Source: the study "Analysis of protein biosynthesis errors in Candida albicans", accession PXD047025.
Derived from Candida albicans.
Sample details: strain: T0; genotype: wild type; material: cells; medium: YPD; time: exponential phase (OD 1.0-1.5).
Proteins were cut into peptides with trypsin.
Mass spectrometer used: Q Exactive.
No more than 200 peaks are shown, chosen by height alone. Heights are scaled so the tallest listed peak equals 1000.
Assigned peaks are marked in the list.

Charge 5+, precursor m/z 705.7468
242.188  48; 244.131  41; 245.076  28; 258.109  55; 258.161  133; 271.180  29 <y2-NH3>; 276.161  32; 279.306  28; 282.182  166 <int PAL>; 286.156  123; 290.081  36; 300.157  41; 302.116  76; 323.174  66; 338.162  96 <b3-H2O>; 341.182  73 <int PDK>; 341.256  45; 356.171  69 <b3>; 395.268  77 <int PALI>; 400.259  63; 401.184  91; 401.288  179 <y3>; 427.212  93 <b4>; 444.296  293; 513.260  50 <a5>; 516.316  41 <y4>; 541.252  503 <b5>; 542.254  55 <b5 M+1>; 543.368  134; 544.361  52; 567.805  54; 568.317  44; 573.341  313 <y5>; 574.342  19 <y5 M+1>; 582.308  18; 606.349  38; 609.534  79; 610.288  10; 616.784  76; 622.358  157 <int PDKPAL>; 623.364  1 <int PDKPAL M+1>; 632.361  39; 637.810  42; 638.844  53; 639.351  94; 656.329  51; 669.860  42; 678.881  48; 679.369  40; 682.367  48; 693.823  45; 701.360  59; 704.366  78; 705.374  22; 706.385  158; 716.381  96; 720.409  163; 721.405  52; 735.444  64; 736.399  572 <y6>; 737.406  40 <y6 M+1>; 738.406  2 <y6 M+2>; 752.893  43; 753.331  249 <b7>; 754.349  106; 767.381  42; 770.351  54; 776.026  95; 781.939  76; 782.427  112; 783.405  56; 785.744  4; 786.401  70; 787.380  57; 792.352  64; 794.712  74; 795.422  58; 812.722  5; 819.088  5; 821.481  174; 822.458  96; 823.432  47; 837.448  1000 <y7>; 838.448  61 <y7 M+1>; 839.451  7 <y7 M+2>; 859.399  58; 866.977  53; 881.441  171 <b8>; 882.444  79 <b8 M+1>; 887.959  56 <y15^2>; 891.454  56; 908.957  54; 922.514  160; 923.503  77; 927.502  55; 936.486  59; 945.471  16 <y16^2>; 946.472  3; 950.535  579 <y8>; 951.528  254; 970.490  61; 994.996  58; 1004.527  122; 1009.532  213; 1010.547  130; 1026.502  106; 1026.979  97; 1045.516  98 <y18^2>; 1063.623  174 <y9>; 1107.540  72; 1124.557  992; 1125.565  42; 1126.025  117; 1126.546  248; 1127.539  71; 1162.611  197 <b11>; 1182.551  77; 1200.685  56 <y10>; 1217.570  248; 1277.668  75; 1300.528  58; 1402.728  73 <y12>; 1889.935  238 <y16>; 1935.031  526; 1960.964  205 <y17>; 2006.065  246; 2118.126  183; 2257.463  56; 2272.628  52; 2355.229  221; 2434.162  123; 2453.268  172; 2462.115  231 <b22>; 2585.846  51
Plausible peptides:
* HAFANPDKPALIC(+57.02)EADDEKDSHILTYGDLLR (firm, 99%)
Elemental formula: C154H238N42O51S
Matched intensity: 39%
Protein: Acetyl-coenzyme A synthetase 2 (ACS2, Q8NJN3)
Location: 101-131
Taxon: Candida albicans
Observed mass: 3523.698 Da
Residues whose order the peaks leave open: H1-F3, P6-D7, P9-L11, I12-C13, D17-K19, D20-S21, L29-R31